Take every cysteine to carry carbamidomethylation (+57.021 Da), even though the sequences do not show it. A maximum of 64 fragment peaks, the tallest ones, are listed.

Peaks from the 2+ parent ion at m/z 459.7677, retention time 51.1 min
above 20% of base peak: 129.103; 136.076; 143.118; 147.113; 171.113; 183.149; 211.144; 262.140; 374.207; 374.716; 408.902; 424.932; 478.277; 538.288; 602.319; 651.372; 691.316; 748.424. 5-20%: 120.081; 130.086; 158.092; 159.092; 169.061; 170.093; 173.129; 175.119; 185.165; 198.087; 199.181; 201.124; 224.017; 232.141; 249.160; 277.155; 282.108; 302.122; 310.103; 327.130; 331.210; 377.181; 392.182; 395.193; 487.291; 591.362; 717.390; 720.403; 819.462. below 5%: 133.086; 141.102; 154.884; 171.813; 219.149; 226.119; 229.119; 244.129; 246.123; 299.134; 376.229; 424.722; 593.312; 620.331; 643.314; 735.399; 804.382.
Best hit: VAPLYLDK - 99%
Modifications: none | Formula: C44H71N9O12 | Error: -1.5 ppm | Share of listed intensity explained: 69% | Measured neutral mass: 917.521 Da | Order taken from the database: Y5-L6
Explained peaks:
374.716	y6²⁺
183.149	internal PL-CO
143.118	a2
538.288	y4
748.424	y6
651.372	y5
211.144	internal PL
374.207	internal PLY
262.140	y2
171.113	b2
147.113	y1
129.103	y1-H2O
136.076	imm. Y
602.319	internal PLYLD
130.086	y1-NH3
487.291	internal PLYL
249.160	internal LY-CO
392.182	internal YLD
277.155	internal LY
819.462	y7
201.124	internal LD-CO
229.119	internal LD
244.129	y2-H2O

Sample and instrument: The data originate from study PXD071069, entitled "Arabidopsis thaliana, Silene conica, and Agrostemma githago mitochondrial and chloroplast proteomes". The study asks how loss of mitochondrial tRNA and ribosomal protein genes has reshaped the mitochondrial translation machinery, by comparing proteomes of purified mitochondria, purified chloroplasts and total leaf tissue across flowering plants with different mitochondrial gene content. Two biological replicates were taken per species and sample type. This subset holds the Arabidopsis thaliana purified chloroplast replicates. Sample details: organism: Arabidopsis thaliana; strain: Col-0; material: purified chloroplasts from rosette leaves; time: about 9 weeks after sowing; medium: potting mix, short day (10 h light); extract: PreOmics iST lysis, S-trap tryptic digest. The digesting enzyme was trypsin. How were the spectra acquired? On Q Exactive HF, using HCD.